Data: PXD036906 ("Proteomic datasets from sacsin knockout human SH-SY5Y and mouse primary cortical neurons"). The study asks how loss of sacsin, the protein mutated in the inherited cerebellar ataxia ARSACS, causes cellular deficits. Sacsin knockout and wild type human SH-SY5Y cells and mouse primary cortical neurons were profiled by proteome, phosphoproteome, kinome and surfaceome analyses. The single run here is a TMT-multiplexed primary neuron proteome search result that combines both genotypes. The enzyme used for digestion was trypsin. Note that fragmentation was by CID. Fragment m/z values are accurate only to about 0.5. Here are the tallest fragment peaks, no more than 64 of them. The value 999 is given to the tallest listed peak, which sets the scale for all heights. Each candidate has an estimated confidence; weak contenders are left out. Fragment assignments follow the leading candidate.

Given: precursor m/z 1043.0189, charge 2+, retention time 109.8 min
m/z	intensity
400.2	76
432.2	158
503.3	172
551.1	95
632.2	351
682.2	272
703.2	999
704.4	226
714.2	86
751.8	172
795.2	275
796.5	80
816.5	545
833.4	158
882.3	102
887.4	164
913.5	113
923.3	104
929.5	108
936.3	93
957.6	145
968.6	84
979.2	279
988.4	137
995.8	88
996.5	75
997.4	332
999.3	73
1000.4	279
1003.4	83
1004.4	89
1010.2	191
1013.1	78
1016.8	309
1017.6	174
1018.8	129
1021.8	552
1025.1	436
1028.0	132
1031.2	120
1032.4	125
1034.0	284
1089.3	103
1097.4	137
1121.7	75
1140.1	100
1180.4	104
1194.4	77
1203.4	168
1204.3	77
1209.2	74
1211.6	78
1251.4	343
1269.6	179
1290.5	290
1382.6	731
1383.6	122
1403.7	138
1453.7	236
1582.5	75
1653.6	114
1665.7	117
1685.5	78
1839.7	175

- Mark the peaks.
  - y(3), 432.2
- y(4), 503.3
- y(5), 632.2
- y(6), 703.2
- y(7), 816.5
- y(8), 887.4
- y(9), 988.4
- y(10), 1089.3
- y(11), 1203.4
- y(12), 1290.5
- y(13), 1403.7
- y(15), 1685.5
- b(2), 400.2
- b(3), 551.1
- b(4), 682.2
- b(5), 795.2
- b(6), 882.3
- b(7), 996.5
- b(8), 1097.4
- b(10), 1269.6
- b(11), 1382.6
- b(12), 1453.7
- b(13), 1582.5
- b(14), 1653.6
- b(15), 1839.7
- b(7)-17, 979.2
- b(9)-18, 1180.4
- b(10)-18, 1251.4
- prec-18(2+), 1034.0
- y(6) 13C, 704.4
- y(11) 13C, 1204.3
- b(11) 13C, 1383.6

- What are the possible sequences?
  (tmt)-AVC(triox)MLSNTTAIAEAWAR
Match confidence: strong, 90%
Other candidates: -

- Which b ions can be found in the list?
  b2, b3, b4, b5, b6, b7, b8, b10, b11, b12, b13, b14 and b15.

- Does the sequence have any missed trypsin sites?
  There are none.